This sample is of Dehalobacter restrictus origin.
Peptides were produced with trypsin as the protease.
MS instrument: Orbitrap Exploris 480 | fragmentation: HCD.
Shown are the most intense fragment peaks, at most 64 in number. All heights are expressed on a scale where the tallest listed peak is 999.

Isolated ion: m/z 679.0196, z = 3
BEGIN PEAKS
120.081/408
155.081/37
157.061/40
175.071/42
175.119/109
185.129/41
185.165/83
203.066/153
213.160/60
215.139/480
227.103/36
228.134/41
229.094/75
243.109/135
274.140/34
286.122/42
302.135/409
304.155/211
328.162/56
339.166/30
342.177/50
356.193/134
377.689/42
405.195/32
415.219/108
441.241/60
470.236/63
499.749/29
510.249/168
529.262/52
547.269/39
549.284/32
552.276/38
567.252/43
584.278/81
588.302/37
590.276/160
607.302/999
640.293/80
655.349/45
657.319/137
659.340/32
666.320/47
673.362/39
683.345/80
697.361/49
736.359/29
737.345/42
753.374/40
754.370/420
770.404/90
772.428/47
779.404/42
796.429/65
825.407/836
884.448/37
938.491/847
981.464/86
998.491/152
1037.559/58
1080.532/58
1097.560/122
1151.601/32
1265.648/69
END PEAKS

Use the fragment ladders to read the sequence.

Taking the precursor at m/z 679.0196 with its charge of 3+, we get a neutral mass of 2034.037 Da.

y series (read from the C-terminus; start 19.018, water plus a proton):
y1 175.119: +156.101 = R
y 510.249: +335.130 = a stretch that the mass alone does not identify
y 607.302: +97.053 = P
y 754.370: +147.068 = F
y 825.407: +71.037 = A
y 938.491: +113.084 = L/I
y 1037.559: +99.068 = V
y 1151.601: +114.042 = N
y 1265.648: +114.047 = N
MH+ minus the last y ion: 769.40 = a stretch that the mass alone does not identify

b ladder as read from the N-terminus, with a proton (1.007) as the base:
b2 203.066: +202.059 = a gap that may be A + M, or D + S (this step gives no order)
b3 302.135: +99.069 = V
b4 415.219: +113.084 = L/I
b5 529.262: +114.043 = N
b6 657.319: +128.057 = Q
b7 770.404: +113.085 = L/I
b8 884.448: +114.044 = N
b9 998.491: +114.043 = N
b10 1097.560: +99.069 = V

So far the sequence reads [202.059]VLNQLNNVLAFP[335.130]R, with masses in place of the unread parts. L is written for L/I.

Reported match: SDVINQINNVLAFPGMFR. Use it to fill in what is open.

202.059 Da is SD, whose residues add up to 202.059.
335.130 Da is GMF, whose residues add up to 335.130.
Total: 2034.036 Da calculated, 2034.037 Da from the precursor.

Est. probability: 99%
Peak labels: 175.119 (y1 +R), 510.249 (y4 +GMF), 607.302 (y5 +P), 304.155 (y5^2), 754.370 (y6 +F), 377.689 (y6^2), 825.407 (y7 +A), 938.491 (y8 +L), 1037.559 (y9 +V), 1151.601 (y10 +N), 1265.648 (y11 +N), 203.066 (b2 +SD), 302.135 (b3 +V), 415.219 (b4 +I), 529.262 (b5 +N), 657.319 (b6 +Q), 770.404 (b7 +I), 884.448 (b8 +N), 998.491 (b9 +N), 1097.560 (b10 +V), 590.276 (y5-17), 737.345 (y6-17), 640.293 (b6-17), 753.374 (b7-17), 981.464 (b9-17), 1080.532 (b10-17), 175.071 (a2), 274.140 (a3), 155.081 (internal PG), 185.129 (internal LA), 185.165 (internal VI-28), 213.160 (internal VI), 228.134 (internal IN), 229.094 (internal NN), 243.109 (internal NQ), 286.122 (internal PGM), 328.162 (internal NNV), 342.177 (internal INN), 356.193 (internal INQ), 470.236 (internal NQIN), 120.081 (imm(F))